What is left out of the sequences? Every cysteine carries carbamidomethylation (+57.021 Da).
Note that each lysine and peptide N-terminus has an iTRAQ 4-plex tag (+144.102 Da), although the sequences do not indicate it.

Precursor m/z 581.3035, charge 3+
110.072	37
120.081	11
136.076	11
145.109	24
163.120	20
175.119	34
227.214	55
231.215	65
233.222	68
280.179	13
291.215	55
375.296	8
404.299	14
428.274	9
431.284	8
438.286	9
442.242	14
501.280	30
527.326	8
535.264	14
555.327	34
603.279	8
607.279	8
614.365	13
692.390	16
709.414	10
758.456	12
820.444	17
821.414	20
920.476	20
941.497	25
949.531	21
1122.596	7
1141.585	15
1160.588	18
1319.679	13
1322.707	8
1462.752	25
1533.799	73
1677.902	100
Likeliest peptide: AGM(ox)VTNIDATVQAIR, carrying a sodium ion in place of a proton (+21.982 Da) at an undetermined site
Reliability: 25%
Observed mass: 1740.889 Da
Matched peaks:
110.072	37 = ?
120.081	11 = ?
136.076	11 = ?
145.109	24 = cleaved tag
163.120	20 = ?
175.119	34 = y1
227.214	55 = ?
231.215	65 = ?
233.222	68 = ?
280.179	13 = ?
291.215	55 = ?
375.296	8 = ?
404.299	14 = ?
428.274	9 = ?
431.284	8 = ?
438.286	9 = ?
442.242	14 = ?
501.280	30 = ?
527.326	8 = ?
535.264	14 = ?
555.327	34 = ?
603.279	8 = ?
607.279	8 = ?
614.365	13 = ?
692.390	16 = ?
709.414	10 = ?
758.456	12 = y7
820.444	17 = ?
821.414	20 = ?
920.476	20 = ?
941.497	25 = ?
949.531	21 = ?
1122.596	7 = y10
1141.585	15 = ?
1160.588	18 = ?
1319.679	13 = ?
1322.707	8 = y12
1462.752	25 = ?
1533.799	73 = ?
1677.902	100 = ?

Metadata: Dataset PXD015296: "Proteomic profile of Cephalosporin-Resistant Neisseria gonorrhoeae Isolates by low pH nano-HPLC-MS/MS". Sample source (organism): Neisseria gonorrhoeae. Conditions of this sample: material: cells; medium: GC agar; time: 20 h growth; extract: whole-cell lysate, tryptic peptides; itraq channels: reference strain ATCC 49226 (114) and three cephalosporin-resistant clinical isolates (115, 116, 117). Proteins were cut into peptides with trypsin. Instrument | Q Exactive.